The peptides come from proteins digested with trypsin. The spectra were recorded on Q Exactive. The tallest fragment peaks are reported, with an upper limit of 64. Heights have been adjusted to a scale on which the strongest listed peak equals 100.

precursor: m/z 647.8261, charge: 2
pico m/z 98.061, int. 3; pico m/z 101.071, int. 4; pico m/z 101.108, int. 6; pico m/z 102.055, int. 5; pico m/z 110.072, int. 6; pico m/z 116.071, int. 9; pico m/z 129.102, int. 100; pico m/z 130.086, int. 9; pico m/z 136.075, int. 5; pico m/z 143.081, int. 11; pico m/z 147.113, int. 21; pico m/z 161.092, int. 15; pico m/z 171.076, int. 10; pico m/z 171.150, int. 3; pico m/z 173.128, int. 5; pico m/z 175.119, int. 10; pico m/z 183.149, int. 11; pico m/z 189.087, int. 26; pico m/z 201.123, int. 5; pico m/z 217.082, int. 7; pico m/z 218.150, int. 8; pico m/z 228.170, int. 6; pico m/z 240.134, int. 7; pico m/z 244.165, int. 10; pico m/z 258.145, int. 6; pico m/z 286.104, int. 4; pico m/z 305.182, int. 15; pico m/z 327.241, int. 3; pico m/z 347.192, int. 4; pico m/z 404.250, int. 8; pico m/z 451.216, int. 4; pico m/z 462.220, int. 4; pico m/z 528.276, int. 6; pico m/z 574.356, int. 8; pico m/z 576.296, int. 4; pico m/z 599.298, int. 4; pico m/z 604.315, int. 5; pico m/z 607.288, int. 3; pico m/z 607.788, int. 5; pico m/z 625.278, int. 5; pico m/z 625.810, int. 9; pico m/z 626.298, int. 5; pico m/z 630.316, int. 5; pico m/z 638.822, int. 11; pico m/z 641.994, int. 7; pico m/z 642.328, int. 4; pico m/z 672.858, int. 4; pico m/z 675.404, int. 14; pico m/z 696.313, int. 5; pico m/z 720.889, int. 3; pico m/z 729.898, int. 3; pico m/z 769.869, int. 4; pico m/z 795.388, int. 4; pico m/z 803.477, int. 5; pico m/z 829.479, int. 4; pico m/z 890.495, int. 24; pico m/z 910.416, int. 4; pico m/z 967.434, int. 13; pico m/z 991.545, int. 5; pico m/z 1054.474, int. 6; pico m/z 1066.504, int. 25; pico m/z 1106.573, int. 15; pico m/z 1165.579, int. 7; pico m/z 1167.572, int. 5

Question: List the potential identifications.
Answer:
1. STN(+0.98)TSQTGLVGTK: 99%

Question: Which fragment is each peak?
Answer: 147.113 = y1; 305.182 = y3; 404.250 = y4; 574.356 = y6; 675.404 = y7; 890.495 = y9; 991.545 = y10; 1106.573 = y11; 604.315 = y12^2+; 189.087 = b2; 129.102 = y1-H2O; 130.086 = y1-NH3; 171.076 = b2-H2O; 286.104 = b3-H2O; 161.092 = a2; 638.822 = parent-H2O^2+; 240.134 = VGT-H2O internal; 258.145 = VGT internal; 101.071 = imm. Q; 101.108 = imm. K